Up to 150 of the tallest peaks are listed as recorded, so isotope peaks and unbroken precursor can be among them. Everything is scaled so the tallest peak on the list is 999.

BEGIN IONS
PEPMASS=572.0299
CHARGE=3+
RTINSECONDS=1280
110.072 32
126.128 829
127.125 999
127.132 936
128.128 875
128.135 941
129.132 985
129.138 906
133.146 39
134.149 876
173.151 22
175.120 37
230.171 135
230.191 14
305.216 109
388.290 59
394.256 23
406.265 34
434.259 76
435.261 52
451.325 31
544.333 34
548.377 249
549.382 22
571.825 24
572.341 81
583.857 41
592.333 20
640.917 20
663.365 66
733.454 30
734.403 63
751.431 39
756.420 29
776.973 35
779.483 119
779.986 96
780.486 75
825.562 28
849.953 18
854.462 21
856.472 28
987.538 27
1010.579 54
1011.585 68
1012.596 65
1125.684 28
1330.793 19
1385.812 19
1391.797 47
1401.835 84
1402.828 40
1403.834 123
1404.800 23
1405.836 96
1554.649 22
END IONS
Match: [+304.2071]-ETGAAK[+304.2071]PK[+304.2071]
Reliability: 99%
Modifications: a TMTpro tag on the N-terminus, a TMTpro tag on K6 and a TMTpro tag on K8 | Chemical formula: C58[13C]21H135N13[15N]6O21 | Mass error: +4.2 ppm | Share of listed intensity explained: 82% | Bonds covered: 6 of 7 | Source protein: CLK4-associating serine/arginine rich protein (Clasrp, Q8CFC7) | Protein positions: 558-565 | Organism: Mus musculus | Measured neutral mass: 1713.068 Da | Order not fixed by the main ion series: T2-G3
Identified fragments:
451.325	y1
548.377	y2
640.917	y7^2
434.259	b1
592.333	b3
663.365	b4
734.403	b5
583.857	b6^2
406.265	a1
305.216	cleaved tag
126.128	reporter ion
127.125	reporter ion
127.132	reporter ion
128.128	reporter ion
128.135	reporter ion
129.132	reporter ion
129.138	reporter ion
133.146	reporter ion
134.149	reporter ion
549.382	y2 iso1

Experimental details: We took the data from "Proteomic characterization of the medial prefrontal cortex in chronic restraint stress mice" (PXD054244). The sample material stems from Mus musculus. Experimental condition: material: medial prefrontal cortex. The enzyme used for digestion was trypsin. The instrument was Orbitrap Fusion Lumos.